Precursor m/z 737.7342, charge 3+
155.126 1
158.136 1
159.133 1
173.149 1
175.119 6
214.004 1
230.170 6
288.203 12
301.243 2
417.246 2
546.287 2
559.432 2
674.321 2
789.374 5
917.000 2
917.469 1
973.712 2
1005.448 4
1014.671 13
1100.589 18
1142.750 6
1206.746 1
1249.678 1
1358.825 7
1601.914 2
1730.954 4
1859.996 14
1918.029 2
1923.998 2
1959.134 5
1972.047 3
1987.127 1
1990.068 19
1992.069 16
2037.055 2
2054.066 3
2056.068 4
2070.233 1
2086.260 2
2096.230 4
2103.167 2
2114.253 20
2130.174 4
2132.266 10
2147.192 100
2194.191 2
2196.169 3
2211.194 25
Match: [TMT6plex]-K[TMT6plex]M[Oxidation]K[TMT6plex]DTDNEEEIR
Confidence: 90%
Formula: C84[13C]12H162N21[15N]3O32S
Calculated monoisotopic mass: 2210.1821 Da
Cleavages seen: 6 of 11
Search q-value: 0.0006
From protein: Calmodulin-like protein 3 (CALML3, P27482)
Position in protein: 76-87
Species: Homo sapiens
Precursor neutral mass: 2210.181 Da
Peak labels: prec 2211.194, b10-CH4SO 1859.996, y2 288.203, b6-CH4SO 1358.825, b4-CH4SO 1142.750, tag ion 230.170, y1 175.119, y6 789.374, b9-CH4SO 1730.954, y8 1005.448, y4 546.287, b8-CH4SO 1601.914, a1 559.432, b10 1923.998, y3 417.246, b4 1206.746

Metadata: Derived from Homo sapiens. Recorded for this sample: material: esophageal biopsy; multiplexed: Barrett's esophagus, paired adjacent normal and non-Barrett's control biopsies. Enzyme used for proteolysis: trypsin. Measurements were performed with Q Exactive HF-X as the instrument. Fragment peaks have been charge-reduced to 1+ wherever their charge could be determined.